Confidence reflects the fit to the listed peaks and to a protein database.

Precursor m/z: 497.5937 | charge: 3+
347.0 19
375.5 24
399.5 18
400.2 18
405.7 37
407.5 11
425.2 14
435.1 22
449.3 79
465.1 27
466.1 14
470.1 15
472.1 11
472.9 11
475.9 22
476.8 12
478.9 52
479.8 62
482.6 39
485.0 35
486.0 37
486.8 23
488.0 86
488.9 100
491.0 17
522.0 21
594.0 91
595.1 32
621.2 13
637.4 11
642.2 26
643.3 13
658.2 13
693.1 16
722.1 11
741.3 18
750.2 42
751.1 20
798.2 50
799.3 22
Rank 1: KWIVDVGVENM(ox)GK (confidence 0.99)
Mods: oxidation on M11; Formula: C66H107N17O20S; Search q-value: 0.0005; Precursor neutral mass: 1489.759 Da; Residues whose order the peaks leave open: K1-V4, N10-K13
Fragment annotation:
y4: 465.1
y5: 594.0
y6: 693.1
y6++: 347.0
y7: 750.2
y7++: 375.5
y8++: 425.2
y9++: 482.6
b5: 642.2
b6: 741.3
b7: 798.2
b7++: 399.5
b8++: 449.3
y5 13C: 595.1
b5 13C: 643.3
y7 13C: 751.1
b7 13C: 799.3

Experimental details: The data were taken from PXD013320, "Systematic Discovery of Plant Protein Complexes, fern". This sample is of Ceratopteris richardii origin. Recorded for this sample: run type: fraction series; material: frond extract; extract: native extract, size exclusion chromatography. Cleaved with trypsin. Mass spectrometer used: Orbitrap Fusion. Fragments were measured at unit resolution, so match them within 0.5 m/z.